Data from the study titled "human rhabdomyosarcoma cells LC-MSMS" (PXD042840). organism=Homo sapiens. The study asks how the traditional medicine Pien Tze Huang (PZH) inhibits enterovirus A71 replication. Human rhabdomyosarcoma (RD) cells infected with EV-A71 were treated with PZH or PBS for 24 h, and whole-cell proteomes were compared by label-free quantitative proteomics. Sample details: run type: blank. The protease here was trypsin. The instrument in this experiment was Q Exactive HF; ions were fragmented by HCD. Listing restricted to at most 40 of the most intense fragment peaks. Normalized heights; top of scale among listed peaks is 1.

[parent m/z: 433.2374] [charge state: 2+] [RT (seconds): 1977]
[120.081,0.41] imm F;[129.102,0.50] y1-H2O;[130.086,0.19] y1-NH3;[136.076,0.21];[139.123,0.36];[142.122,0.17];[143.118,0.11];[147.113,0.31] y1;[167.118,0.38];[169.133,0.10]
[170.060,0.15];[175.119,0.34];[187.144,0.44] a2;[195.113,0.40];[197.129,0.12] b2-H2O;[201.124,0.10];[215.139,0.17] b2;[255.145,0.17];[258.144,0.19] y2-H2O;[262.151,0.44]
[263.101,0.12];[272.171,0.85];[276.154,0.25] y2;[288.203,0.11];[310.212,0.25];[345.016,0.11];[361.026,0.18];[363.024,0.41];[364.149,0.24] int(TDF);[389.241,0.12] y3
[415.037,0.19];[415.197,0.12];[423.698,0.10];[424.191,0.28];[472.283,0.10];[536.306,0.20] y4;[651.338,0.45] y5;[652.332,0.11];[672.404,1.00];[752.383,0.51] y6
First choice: LTDFLEK
Match confidence: 50%
Could also be: LTDFIEK (50%)
Mass alone cannot separate the I and L versions.
Precursor neutral mass: 864.460 Da